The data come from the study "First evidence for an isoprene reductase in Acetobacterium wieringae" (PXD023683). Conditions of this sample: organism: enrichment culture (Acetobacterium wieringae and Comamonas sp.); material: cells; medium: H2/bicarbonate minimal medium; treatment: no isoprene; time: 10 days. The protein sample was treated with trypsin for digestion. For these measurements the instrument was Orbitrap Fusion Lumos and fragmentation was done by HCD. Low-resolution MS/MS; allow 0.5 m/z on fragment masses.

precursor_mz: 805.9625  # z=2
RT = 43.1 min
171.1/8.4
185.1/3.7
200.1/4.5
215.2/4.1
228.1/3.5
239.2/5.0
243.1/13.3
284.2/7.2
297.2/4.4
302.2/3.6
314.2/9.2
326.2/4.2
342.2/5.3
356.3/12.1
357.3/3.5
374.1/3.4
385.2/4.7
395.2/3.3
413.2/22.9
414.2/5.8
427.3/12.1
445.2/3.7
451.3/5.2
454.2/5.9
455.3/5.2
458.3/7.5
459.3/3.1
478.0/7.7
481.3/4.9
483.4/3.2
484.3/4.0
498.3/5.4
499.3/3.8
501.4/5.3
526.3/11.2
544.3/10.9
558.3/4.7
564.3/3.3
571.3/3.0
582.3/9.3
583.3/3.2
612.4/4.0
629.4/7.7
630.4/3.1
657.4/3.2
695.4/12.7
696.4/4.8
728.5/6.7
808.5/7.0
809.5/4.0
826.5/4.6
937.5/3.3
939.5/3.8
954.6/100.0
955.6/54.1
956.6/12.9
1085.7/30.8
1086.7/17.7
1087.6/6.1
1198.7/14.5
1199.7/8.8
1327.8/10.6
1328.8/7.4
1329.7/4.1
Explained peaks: 501.4: y4, 728.5: y6 +VQ, 954.6: y8 +PE, 478.0: y8^2, 1085.7: y9 +M, 1198.7: y10 +L, 1327.8: y11 +E, 171.1: b2 +VA, 284.2: b3 +I, 413.2: b4 +E, 526.3: b5 +L, 657.4: b6 +M, 243.1: y2-17, 356.3: y3-17, 483.4: y4-18, 484.3: y4-17, 612.4: y5-17, 937.5: y8-17, 395.2: b4-18, 385.2: a4, 498.3: a5, 357.3: y3-17 M+1, 414.2: b4 M+1, 955.6: y8 M+1, 1086.7: y9 M+1, 1199.7: y10 M+1, 1328.8: y11 M+1
Top hit: VAIELMPEVQQLLK, probability 99%
Modifications: none; Elemental formula: C73H127N17O21S; Explained intensity: 65%; Cleavages seen: 7 of 13; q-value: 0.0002; Measured neutral mass: 1609.910 Da; Residues the ladder does not order: V1-A2, P7-E8, V9-Q10, Q11-K14